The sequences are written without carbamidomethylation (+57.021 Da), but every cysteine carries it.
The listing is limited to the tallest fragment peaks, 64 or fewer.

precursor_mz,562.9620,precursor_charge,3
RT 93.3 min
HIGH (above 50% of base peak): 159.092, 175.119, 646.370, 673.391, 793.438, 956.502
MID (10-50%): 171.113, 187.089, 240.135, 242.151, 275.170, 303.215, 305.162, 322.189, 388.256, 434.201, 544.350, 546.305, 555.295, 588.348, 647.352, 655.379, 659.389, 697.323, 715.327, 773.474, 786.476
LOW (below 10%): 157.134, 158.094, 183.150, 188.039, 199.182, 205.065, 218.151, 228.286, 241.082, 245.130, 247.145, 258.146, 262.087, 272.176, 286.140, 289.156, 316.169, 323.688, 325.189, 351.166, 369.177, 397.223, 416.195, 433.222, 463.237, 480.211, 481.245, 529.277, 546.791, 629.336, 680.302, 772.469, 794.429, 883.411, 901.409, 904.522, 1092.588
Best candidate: EKEAQEWIEGVLGAK
Probability: 99%
Other candidates: none
Error: +1.0 ppm
Share of listed intensity explained: 34%
Bond coverage: 8 of 14
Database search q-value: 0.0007
Taxon: Bombyx mori
Observed mass: 1685.864 Da
Order taken from the database: E1-K2, E3-E6, G10-V11, A14-K15
Fragment ions: 218.151 (y2); 275.170 (y3); 388.256 (y4); 544.350 (y6); 673.391 (y7); 786.476 (y8); 258.146 (b2); 715.327 (b6); 901.409 (b7); 655.379 (y7-H2O); 240.135 (b2-H2O); 369.177 (b3-H2O); 697.323 (b6-H2O); 242.151 (LGA internal); 286.140 (EGV internal); 159.092 (immonium W)
Apparently also in the isolation window: GM(ox)GLSMGMMLAGIDKR/3 at m/z 561.94, with 175.119 (y1); 205.065 (b2); 262.087 (b3); 303.215 (y2); 588.348 (y5); 659.389 (y6); 772.469 (y7)

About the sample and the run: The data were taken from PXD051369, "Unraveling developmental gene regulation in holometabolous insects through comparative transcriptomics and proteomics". organism=Bombyx mori. For digestion, trypsin was used. Setup: Orbitrap Exploris 480, HCD.